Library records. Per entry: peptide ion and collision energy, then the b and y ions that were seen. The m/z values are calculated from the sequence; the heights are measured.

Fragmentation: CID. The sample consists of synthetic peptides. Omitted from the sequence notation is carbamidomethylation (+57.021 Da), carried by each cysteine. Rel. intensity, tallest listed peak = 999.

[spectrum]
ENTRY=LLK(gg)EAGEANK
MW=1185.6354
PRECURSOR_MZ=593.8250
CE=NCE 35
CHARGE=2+
        mz        int        ion
================================
   227.175         50         b2
   261.156         60         y2
   332.193        110         y3
   359.672         20       y7^2
   428.232         20       b7^2
   461.235         50         y4
   463.751         40       b8^2
   469.313        400         b3
   480.741        999       y8^2
   518.257        230         y5
   520.772         40       b9^2
   537.283        410       y9^2
   589.294         40         y6
   669.393        130         b5
   718.337        470         y7
   726.414         40         b6
   855.457        110         b7
   926.494         60         b8
   960.474        260         y8
  1040.537         80         b9

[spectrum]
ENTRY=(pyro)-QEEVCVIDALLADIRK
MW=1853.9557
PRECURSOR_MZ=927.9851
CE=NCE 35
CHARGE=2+
        mz        int        ion
================================
   303.214         40         y2
   370.124        240         b3
   416.298        480         y3
   450.287         30       y8^2
   469.193        490         b4
   507.801         20       y9^2
   531.325        180         y4
   564.343         40      y10^2
   602.362        260         y5
   613.877         30      y11^2
   629.224        260         b5
   693.892        240      y12^2
   715.446        420         y6
   728.292        350         b6
   743.427        160      y13^2
   807.948         60      y14^2
   828.530        300         y7
   841.376        380         b7
   854.932         40      b15^2
   872.469        170      y15^2
   899.567        999         y8
   956.403         90         b8
  1014.594        699         y9
  1027.440        320         b9
  1127.678        669        y10
  1140.524        160        b10
  1226.747        220        y11
  1253.608         50        b11
  1324.645         30        b12
  1386.777        160        y12
  1708.857         50        b15

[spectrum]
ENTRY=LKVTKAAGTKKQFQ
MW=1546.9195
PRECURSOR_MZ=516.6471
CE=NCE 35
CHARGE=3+
        mz        int        ion
================================
   339.700        166       y5^2
   422.203         83         y3
   454.253         42       y8^2
   489.772        125       y9^2
   499.821        208      b10^2
   550.298        166         y4
   553.819        624      y10^2
   563.869         42      b11^2
   604.343        375      y11^2
   641.434         42         b6
   653.878         83      y12^2
   678.393        250         y5
   701.432        999      b13^2
   717.925        541      y13^2
   870.541         83         b9
  1106.632         42        y10

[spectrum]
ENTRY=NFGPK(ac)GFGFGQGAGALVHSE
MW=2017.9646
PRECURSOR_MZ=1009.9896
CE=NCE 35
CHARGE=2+
        mz        int        ion
================================
   319.140         20         b3
   372.151        120         y3
   471.220        120         y4
   526.253         20      b10^2
   584.304         50         y5
   586.298         50         b5
   615.299         20      y13^2
   618.793         20      b12^2
   643.320         30         b6
   654.312         30      b13^2
   682.823         10      b14^2
   712.362        100         y7
   717.344         30      y15^2
   718.341         30      b15^2
   783.400         80         y8
   790.388         50         b7
   802.397         20      y16^2
   824.418         10      b17^2
   840.421        270         y9
   847.410         80         b8
   850.923        420      y17^2
   879.434        999      y18^2
   892.947        160      b18^2
   936.463        190      b19^2
   952.968        250      y19^2
   968.480         70        y10
   994.478        100         b9
  1025.501        280        y11
  1051.500         40        b10
  1172.569        160        y12
  1179.558        120        b11
  1229.591        310        y13
  1307.617         90        b13
  1364.638         40        b14
  1376.659        150        y14
  1433.681        320        y15
  1435.675         80        b15
  1548.759         20        b16
  1603.786         70        y16
  1700.839         30        y17
  1757.861         50        y18

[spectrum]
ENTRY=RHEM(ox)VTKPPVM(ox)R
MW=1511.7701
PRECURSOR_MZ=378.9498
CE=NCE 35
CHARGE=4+
        mz        int        ion
================================
   147.587        200       b2^2
   212.109        300       b3^2
   259.641        200       y4^2
   285.626        500       b4^2
   294.167        799         b2
   308.168        999       y5^2
   322.154        100         y2
   332.508        500       b8^3
   364.859        200       b9^3
   372.215        200       y6^2
   421.223        200         y3
   422.739        400       y7^2
   423.210        400         b3
   472.273        599       y8^2
   518.276        300         y4
   545.791        300       y9^2
   570.245        100         b4
   615.328        599         y5
   770.361        100         b6